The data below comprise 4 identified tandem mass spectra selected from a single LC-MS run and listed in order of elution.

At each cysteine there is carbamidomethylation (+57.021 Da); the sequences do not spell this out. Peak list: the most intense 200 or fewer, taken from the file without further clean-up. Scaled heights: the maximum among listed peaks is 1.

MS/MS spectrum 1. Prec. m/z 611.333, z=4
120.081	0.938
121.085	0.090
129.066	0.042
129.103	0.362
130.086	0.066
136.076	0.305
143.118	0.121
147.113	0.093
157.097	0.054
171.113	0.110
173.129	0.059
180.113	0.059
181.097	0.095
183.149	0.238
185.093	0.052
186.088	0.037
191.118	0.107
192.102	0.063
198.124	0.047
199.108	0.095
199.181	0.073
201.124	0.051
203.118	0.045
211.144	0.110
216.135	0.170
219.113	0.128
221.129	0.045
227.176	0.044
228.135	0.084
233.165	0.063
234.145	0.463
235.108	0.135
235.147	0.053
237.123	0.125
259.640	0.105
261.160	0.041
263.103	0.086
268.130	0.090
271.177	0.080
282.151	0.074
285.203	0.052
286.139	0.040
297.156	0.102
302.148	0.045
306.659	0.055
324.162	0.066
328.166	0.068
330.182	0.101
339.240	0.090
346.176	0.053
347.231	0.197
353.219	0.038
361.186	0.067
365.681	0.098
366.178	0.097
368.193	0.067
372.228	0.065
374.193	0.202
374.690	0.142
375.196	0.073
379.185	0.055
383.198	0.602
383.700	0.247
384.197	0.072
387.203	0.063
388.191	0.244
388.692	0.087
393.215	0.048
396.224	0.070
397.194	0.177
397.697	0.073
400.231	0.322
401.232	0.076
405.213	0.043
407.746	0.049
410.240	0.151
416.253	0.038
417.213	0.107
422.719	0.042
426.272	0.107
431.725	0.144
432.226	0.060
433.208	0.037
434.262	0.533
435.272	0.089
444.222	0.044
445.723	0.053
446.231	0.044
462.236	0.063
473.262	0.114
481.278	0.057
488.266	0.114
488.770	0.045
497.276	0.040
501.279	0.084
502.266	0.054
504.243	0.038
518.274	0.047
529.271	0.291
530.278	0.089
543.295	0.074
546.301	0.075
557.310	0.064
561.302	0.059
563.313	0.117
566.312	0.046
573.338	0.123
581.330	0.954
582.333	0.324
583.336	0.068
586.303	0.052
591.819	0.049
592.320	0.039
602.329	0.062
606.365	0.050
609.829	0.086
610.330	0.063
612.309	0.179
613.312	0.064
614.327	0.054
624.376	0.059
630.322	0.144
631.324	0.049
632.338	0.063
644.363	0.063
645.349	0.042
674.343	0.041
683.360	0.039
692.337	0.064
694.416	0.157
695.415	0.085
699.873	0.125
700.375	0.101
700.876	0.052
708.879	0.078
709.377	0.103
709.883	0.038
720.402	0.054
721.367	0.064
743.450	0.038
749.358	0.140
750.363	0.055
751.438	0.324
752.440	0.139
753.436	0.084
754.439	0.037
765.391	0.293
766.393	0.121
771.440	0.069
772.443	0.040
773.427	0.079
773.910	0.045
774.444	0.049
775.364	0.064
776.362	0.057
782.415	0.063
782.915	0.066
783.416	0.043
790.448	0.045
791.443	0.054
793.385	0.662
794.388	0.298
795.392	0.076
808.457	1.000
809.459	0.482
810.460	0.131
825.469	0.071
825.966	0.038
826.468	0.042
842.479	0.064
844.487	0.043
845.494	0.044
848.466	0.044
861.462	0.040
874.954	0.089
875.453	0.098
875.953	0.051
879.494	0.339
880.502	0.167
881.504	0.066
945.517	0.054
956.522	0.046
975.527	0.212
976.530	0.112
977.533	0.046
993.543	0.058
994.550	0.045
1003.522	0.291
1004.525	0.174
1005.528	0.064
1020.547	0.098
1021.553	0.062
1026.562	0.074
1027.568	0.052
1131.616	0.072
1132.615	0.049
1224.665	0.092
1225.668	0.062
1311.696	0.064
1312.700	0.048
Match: RKDETYPIKSPTFAGGLFSISK, probability 99%
Explained intensity: 69%
Fragment ions:
147.11	y1
234.15	y2
347.23	y3
434.26	y4
581.33	y5
694.42	y6
751.44	y7
808.46	y8
879.49	y9
1026.56	y10
1224.67	y12
1311.70	y13
720.40	y14(2+)
825.47	y16(2+)
285.20	b2
400.23	b3
529.27	b4
630.32	b5
793.39	b6
397.19	b6(2+)
445.72	b7(2+)
1003.52	b8
502.27	b8(2+)
1131.62	b9
566.31	b9(2+)
708.88	b12(2+)
782.42	b13(2+)
874.95	b16(2+)
129.10	y1-18
130.09	y1-17
216.14	y2-18
416.25	y4-18
790.45	y8-18
306.66	b5-18(2+)
388.19	b6-18(2+)
557.31	b9-18(2+)
699.87	b12-18(2+)
501.28	a4
602.33	a5
765.39	a6
975.53	a8
129.07	int(AG)
143.12	int(GL-28)
157.10	int(SP-28)
171.11	int(GL)
173.13	int(SI-28)
181.10	int(PT-18)
183.15	int(PI-28)
185.09	int(SP)
186.09	int(AGG)
191.12	int(FA-28)
199.11	int(PT)
201.12	int(SI)
211.14	int(PI)
219.11	int(FA)
228.14	int(GGL)
233.17	int(LF-28)
235.11	int(FS)
261.16	int(LF)
268.13	int(SPT-18)
286.14	int(SPT)
328.17	int(PTF-18)
339.24	int(PIK)
346.18	int(PTF)
405.21	int(GLFS)
417.21	int(PTFA)
426.27	int(PIKS)
433.21	int(SPTF)
624.38	int(PIKSPT)
120.08	imm. F
136.08	imm. Y
121.09	imm. F 13C
235.15	y2 13C
388.69	b6-18(2+) 13C
397.70	b6(2+) 13C
401.23	b3 13C
530.28	b4 13C
582.33	y5 13C
583.34	y5 13C2
631.32	b5 13C
695.42	y6 13C
700.38	b12-18(2+) 13C
700.88	b12-18(2+) 13C2
709.38	b12(2+) 13C
709.88	b12(2+) 13C2
752.44	y7 13C
766.39	a6 13C
782.92	b13(2+) 13C
783.42	b13(2+) 13C2
794.39	b6 13C
795.39	b6 13C2
809.46	y8 13C
810.46	y8 13C2
825.97	y16(2+) 13C
826.47	y16(2+) 13C2
875.45	b16(2+) 13C
875.95	b16(2+) 13C2
880.50	y9 13C
881.50	y9 13C2
976.53	a8 13C
977.53	a8 13C2
1004.53	b8 13C
1005.53	b8 13C2
1027.57	y10 13C
1132.62	b9 13C
1225.67	y12 13C
1312.70	y13 13C

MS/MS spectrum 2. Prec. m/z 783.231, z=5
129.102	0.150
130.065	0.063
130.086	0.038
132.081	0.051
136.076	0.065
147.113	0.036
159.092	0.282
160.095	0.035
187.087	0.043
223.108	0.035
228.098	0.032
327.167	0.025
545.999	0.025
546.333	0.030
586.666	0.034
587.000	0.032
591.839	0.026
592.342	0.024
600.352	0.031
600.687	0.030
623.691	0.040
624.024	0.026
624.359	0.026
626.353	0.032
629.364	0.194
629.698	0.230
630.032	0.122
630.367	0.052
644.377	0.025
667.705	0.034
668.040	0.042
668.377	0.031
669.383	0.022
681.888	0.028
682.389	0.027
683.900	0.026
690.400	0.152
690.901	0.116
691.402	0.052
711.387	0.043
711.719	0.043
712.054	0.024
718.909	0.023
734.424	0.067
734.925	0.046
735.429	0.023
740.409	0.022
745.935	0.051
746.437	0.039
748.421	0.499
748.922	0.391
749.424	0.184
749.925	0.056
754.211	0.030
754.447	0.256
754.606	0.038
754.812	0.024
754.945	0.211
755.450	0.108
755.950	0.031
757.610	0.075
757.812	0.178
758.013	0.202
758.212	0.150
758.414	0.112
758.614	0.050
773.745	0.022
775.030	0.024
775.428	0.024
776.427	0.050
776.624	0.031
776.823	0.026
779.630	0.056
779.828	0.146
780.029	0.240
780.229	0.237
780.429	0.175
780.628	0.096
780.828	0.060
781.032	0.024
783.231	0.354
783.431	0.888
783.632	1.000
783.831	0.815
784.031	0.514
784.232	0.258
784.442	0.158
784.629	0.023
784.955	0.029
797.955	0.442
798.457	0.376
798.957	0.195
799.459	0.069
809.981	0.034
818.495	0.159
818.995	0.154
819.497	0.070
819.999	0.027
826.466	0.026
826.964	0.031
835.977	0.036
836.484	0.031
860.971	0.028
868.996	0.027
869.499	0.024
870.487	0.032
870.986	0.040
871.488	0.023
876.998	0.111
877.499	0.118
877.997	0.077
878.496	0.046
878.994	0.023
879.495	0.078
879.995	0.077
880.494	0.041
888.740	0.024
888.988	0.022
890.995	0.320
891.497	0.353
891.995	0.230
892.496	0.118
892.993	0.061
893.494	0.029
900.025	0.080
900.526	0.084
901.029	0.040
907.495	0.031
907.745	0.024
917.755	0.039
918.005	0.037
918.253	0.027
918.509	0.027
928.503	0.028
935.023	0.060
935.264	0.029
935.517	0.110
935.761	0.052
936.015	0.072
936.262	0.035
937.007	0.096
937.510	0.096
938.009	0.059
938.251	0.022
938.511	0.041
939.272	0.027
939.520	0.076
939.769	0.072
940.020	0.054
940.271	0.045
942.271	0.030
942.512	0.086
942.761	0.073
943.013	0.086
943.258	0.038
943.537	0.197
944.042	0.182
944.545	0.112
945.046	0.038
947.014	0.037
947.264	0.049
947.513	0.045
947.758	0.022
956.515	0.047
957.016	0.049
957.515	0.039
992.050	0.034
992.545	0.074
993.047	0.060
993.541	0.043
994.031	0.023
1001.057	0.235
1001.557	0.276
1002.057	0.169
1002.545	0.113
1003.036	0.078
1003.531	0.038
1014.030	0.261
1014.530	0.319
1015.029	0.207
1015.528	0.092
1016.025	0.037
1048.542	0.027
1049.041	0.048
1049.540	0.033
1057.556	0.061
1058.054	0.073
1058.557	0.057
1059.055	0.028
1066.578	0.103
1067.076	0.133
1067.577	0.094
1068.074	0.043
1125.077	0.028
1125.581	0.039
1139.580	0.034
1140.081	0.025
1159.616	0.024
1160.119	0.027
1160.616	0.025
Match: GTSVIARNQVRLAEVWMDSYKKIFYRRNLQAAK, probability 90%
Explained intensity: 70%
Fragment ions:
147.11	y1
644.38	y6
690.40	y11(2+)
754.45	y12(2+)
818.50	y13(2+)
546.00	y13(3+)
900.03	y14(2+)
600.35	y14(3+)
943.54	y15(2+)
629.36	y15(3+)
1001.06	y16(2+)
667.71	y16(3+)
1066.58	y17(2+)
711.39	y17(3+)
1159.62	y18(2+)
591.84	b11(2+)
683.90	b13(2+)
748.42	b14(2+)
797.96	b15(2+)
891.00	b16(2+)
956.52	b17(2+)
1014.03	b18(2+)
129.10	y1-18
130.09	y1-17
681.89	y11-17(2+)
745.94	y12-17(2+)
809.98	y13-17(2+)
935.02	y15-17(2+)
992.05	y16-18(2+)
992.55	y16-17(2+)
228.10	b3-18
327.17	b4-18
1048.54	b19-18(2+)
1049.04	b19-17(2+)
779.63	precursor-18(5+)
779.83	precursor-17(5+)
783.23	precursor(5+)
136.08	imm. Y
159.09	imm. W
160.10	imm. W 13C
546.33	y13(3+) 13C
592.34	b11(2+) 13C
600.69	y14(3+) 13C
629.70	y15(3+) 13C
630.03	y15(3+) 13C2
630.37	y15(3+) 13C3
668.04	y16(3+) 13C
668.38	y16(3+) 13C2
682.39	y11-17(2+) 13C
690.90	y11(2+) 13C
691.40	y11(2+) 13C2
711.72	y17(3+) 13C
712.05	y17(3+) 13C2
746.44	y12-17(2+) 13C
748.92	b14(2+) 13C
749.42	b14(2+) 13C2
749.93	b14(2+) 13C3
754.95	y12(2+) 13C
755.45	y12(2+) 13C2
755.95	y12(2+) 13C3
780.03	precursor-17(5+) 13C
780.23	precursor-17(5+) 13C2
780.43	precursor-17(5+) 13C3
783.43	precursor(5+) 13C
783.63	precursor(5+) 13C2
783.83	precursor(5+) 13C3
798.46	b15(2+) 13C
798.96	b15(2+) 13C2
799.46	b15(2+) 13C3
819.00	y13(2+) 13C
819.50	y13(2+) 13C2
820.00	y13(2+) 13C3
891.50	b16(2+) 13C
892.00	b16(2+) 13C2
892.50	b16(2+) 13C3
900.53	y14(2+) 13C
901.03	y14(2+) 13C2
935.52	y15-17(2+) 13C
936.02	y15-17(2+) 13C2
944.04	y15(2+) 13C
944.55	y15(2+) 13C2
945.05	y15(2+) 13C3
957.02	b17(2+) 13C
957.52	b17(2+) 13C2
993.05	y16-17(2+) 13C
993.54	y16-17(2+) 13C2
1001.56	y16(2+) 13C
1002.06	y16(2+) 13C2
1014.53	b18(2+) 13C
1015.03	b18(2+) 13C2
1015.53	b18(2+) 13C3
1049.54	b19-17(2+) 13C
1067.08	y17(2+) 13C
1067.58	y17(2+) 13C2
1068.07	y17(2+) 13C3
1160.12	y18(2+) 13C
1160.62	y18(2+) 13C2

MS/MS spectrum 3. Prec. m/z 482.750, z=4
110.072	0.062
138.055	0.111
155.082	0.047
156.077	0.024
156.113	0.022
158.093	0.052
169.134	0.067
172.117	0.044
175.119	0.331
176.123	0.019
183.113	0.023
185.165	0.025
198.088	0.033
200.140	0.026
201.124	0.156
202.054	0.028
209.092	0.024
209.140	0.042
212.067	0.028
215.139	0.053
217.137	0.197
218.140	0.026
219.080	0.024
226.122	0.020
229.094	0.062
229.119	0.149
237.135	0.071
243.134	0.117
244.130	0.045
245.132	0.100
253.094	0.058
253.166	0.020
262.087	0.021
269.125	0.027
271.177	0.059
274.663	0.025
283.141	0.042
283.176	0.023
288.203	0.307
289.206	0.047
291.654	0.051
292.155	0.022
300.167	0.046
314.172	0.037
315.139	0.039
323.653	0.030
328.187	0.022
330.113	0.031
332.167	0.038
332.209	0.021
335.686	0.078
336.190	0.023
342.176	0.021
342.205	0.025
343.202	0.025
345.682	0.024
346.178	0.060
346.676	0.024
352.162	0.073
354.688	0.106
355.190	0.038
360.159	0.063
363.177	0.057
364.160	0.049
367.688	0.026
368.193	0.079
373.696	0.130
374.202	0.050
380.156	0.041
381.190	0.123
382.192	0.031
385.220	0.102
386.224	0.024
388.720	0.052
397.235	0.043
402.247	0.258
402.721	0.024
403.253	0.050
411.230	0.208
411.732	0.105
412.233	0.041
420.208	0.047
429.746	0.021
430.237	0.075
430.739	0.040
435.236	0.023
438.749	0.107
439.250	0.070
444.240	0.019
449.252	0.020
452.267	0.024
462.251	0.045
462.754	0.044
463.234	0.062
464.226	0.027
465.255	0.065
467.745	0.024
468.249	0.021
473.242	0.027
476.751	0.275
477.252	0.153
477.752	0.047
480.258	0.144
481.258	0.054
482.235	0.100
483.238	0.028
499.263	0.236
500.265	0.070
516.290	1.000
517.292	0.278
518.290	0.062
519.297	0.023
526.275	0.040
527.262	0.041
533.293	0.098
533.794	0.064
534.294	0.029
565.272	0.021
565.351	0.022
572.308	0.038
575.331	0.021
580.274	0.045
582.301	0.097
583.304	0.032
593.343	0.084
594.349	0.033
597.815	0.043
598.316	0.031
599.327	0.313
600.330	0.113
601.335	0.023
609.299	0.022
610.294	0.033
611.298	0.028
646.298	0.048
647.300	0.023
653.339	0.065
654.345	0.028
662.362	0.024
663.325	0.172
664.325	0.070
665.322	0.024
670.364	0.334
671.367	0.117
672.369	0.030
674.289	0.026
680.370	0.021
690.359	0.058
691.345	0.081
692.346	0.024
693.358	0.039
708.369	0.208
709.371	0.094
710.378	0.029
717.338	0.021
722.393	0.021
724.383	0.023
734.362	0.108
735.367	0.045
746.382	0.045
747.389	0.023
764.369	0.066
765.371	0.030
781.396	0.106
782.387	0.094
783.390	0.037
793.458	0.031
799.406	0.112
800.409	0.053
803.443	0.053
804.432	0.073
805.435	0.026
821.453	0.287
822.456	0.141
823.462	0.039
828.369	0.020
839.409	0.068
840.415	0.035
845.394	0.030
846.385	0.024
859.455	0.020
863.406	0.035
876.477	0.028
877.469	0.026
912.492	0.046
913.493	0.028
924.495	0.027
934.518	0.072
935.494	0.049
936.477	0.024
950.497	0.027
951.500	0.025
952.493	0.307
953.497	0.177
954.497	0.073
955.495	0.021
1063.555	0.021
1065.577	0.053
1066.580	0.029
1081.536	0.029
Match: KDHVLDLMLEAM(+15.99)NNLR, probability 99%
Explained intensity: 75%
Fragment ions:
175.12	y1
288.20	y2
402.25	y3
516.29	y4
663.33	y5
332.17	y5(2+)
734.36	y6
367.69	y6(2+)
863.41	y7
244.13	b2
381.19	b3
480.26	b4
593.34	b5
708.37	b6
354.69	b6(2+)
821.45	b7
411.23	b7(2+)
952.49	b8
476.75	b8(2+)
1065.58	b9
533.29	b9(2+)
597.82	b10(2+)
158.09	y1-17
271.18	y2-17
385.22	y3-17
499.26	y4-17
599.33	y5-64
646.30	y5-17
300.17	y5-64(2+)
323.65	y5-17(2+)
670.36	y6-64
717.34	y6-17
335.69	y6-64(2+)
799.41	y7-64
845.39	y7-18
846.39	y7-17
912.49	y8-64
226.12	b2-18
363.18	b3-18
364.16	b3-17
462.25	b4-18
463.23	b4-17
575.33	b5-18
690.36	b6-18
691.35	b6-17
345.68	b6-18(2+)
346.18	b6-17(2+)
803.44	b7-18
804.43	b7-17
402.72	b7-17(2+)
467.75	b8-18(2+)
565.35	a5
680.37	a6
793.46	a7
924.50	a8
201.12	int(LD-28)
209.14	int(HV-28)
215.14	int(LE-28)
217.14	int(LM-28)
219.08	int(AM(+15.99))
229.09	int(NN)
229.12	int(LD)
237.14	int(HV)
243.13	int(LE)
245.13	int(LM)
253.09	int(DH)
262.09	int(M(+15.99)N)
314.17	int(LEA)
328.19	int(VLD)
342.18	int(NNL)
342.21	int(LDL)
352.16	int(DHV)
360.16	int(DLM)
473.24	int(LDLM)
110.07	imm. H
176.12	y1 13C
218.14	int(LM-28) 13C
289.21	y2 13C
336.19	y6-64(2+) 13C
346.68	b6-17(2+) 13C
355.19	b6(2+) 13C
382.19	b3 13C
386.22	y3-17 13C
403.25	y3 13C
411.73	b7(2+) 13C
412.23	b7(2+) 13C2
468.25	b8-18(2+) 13C
477.25	b8(2+) 13C
477.75	b8(2+) 13C2
481.26	b4 13C
500.27	y4-17 13C
517.29	y4 13C
518.29	y4 13C2
519.30	y4 13C3
533.79	b9(2+) 13C
534.29	b9(2+) 13C2
594.35	b5 13C
598.32	b10(2+) 13C
600.33	y5-64 13C
601.34	y5-64 13C2
647.30	y5-17 13C
664.33	y5 13C
665.32	y5 13C2
671.37	y6-64 13C
672.37	y6-64 13C2
692.35	b6-17 13C
709.37	b6 13C
710.38	b6 13C2
735.37	y6 13C
800.41	y7-64 13C
805.44	b7-17 13C
822.46	b7 13C
823.46	b7 13C2
913.49	y8-64 13C
953.50	b8 13C
954.50	b8 13C2
955.50	b8 13C3
1066.58	b9 13C

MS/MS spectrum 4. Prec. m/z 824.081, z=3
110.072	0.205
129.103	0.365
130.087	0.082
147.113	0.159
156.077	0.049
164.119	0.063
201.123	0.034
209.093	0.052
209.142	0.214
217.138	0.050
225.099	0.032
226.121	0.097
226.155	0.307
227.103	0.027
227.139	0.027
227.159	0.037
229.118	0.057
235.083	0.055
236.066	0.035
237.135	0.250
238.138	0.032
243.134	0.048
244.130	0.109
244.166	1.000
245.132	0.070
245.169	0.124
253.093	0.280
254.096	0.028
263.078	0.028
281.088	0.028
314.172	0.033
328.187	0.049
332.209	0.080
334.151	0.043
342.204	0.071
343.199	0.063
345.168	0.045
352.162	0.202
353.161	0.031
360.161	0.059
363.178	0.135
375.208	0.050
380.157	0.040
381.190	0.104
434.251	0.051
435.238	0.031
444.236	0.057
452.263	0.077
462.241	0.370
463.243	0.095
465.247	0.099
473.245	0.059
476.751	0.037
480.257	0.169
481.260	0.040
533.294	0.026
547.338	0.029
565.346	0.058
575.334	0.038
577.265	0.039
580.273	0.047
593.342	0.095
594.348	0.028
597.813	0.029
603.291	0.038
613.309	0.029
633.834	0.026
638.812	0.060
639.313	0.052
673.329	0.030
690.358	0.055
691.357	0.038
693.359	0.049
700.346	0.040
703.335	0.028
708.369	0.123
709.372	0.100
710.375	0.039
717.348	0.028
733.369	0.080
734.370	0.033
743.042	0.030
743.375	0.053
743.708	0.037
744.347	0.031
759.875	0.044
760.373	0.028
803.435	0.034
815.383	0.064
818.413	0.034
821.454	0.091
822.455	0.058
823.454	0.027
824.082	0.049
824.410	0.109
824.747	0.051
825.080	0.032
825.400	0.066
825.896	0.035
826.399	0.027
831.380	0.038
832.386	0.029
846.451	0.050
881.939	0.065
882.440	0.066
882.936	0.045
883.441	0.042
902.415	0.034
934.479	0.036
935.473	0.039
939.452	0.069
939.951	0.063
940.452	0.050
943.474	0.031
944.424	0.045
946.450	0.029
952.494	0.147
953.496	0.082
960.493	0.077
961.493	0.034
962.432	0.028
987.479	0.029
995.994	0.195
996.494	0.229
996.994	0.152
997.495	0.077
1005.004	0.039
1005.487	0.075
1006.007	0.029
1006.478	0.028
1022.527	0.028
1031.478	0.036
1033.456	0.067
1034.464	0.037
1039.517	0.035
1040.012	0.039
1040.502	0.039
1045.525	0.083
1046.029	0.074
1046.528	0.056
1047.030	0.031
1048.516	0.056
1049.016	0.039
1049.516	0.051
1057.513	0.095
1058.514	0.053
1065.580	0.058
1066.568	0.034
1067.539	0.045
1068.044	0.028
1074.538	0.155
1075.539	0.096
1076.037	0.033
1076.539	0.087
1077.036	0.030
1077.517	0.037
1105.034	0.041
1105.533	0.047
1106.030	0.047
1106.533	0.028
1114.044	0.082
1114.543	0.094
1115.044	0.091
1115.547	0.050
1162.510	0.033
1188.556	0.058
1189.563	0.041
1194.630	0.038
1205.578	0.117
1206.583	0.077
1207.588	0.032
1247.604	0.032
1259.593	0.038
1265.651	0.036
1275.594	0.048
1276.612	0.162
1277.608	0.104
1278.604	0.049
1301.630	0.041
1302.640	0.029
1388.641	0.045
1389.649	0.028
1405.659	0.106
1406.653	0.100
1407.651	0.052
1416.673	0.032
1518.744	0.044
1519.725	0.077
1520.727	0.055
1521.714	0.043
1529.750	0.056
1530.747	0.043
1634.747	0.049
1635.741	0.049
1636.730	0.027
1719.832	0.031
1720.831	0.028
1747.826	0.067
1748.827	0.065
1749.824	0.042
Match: KDHVLDLMLEAMNNLRDSMPK, probability 99%
Explained intensity: 80%
Fragment ions:
147.11	y1
244.17	y2
375.21	y3
462.24	y4
577.27	y5
733.37	y6
846.45	y7
960.49	y8
1074.54	y9
1205.58	y10
603.29	y10(2+)
1276.61	y11
638.81	y11(2+)
1405.66	y12
703.34	y12(2+)
1518.74	y13
759.88	y13(2+)
881.94	y15(2+)
939.45	y16(2+)
995.99	y17(2+)
1045.53	y18(2+)
743.04	y19(3+)
244.13	b2
381.19	b3
480.26	b4
593.34	b5
708.37	b6
821.45	b7
952.49	b8
476.75	b8(2+)
1065.58	b9
533.29	b9(2+)
1194.63	b10
597.81	b10(2+)
1265.65	b11
1005.00	b17(2+)
1048.52	b18(2+)
1114.04	b19(2+)
129.10	y1-18
130.09	y1-17
226.16	y2-18
227.14	y2-17
943.47	y8-17
1057.51	y9-17
1188.56	y10-17
1259.59	y11-17
1388.64	y12-17
987.48	y17-17(2+)
226.12	b2-18
227.10	b2-17
363.18	b3-18
575.33	b5-18
690.36	b6-18
803.44	b7-18
934.48	b8-18
935.47	b8-17
1039.52	b18-18(2+)
1105.03	b19-18(2+)
452.26	a4
565.35	a5
818.41	precursor-17(3+)
824.08	precursor(3+)
201.12	int(LD-28)
209.14	int(HV-28)
217.14	int(LM-28)
225.10	int(DH-28)
229.12	int(LD)
237.14	int(HV)
243.13	int(LE)
245.13	int(LM)
253.09	int(DH)
314.17	int(LEA)
328.19	int(VLD)
342.20	int(LDL)
352.16	int(DHV)
360.16	int(DLM)
465.25	int(DHVL)
473.25	int(LDLM)
110.07	imm. H
227.16	y2-18 13C
238.14	int(HV) 13C
245.17	y2 13C
254.10	int(DH) 13C
463.24	y4 13C
481.26	b4 13C
594.35	b5 13C
639.31	y11(2+) 13C
691.36	b6-18 13C
709.37	b6 13C
710.38	b6 13C2
734.37	y6 13C
743.38	y19(3+) 13C
743.71	y19(3+) 13C2
760.37	y13(2+) 13C
822.46	b7 13C
823.45	b7 13C2
824.41	precursor(3+) 13C
824.75	precursor(3+) 13C2
825.08	precursor(3+) 13C3
882.44	y15(2+) 13C
882.94	y15(2+) 13C2
883.44	y15(2+) 13C3
939.95	y16(2+) 13C
940.45	y16(2+) 13C2
953.50	b8 13C
961.49	y8 13C
996.49	y17(2+) 13C
996.99	y17(2+) 13C2
997.50	y17(2+) 13C3
1040.01	b18-18(2+) 13C
1046.03	y18(2+) 13C
1046.53	y18(2+) 13C2
1047.03	y18(2+) 13C3
1049.02	b18(2+) 13C
1049.52	b18(2+) 13C2
1058.51	y9-17 13C
1075.54	y9 13C
1076.54	y9 13C2
1105.53	b19-18(2+) 13C
1106.03	b19-18(2+) 13C2
1106.53	b19-18(2+) 13C3
1114.54	b19(2+) 13C
1115.04	b19(2+) 13C2
1115.55	b19(2+) 13C3
1189.56	y10-17 13C
1206.58	y10 13C
1207.59	y10 13C2
1277.61	y11 13C
1278.60	y11 13C2
1389.65	y12-17 13C
1406.65	y12 13C
1407.65	y12 13C2

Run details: Sample species: Homo sapiens. Cleaved with trypsin. MS/MS fragmentation: HCD.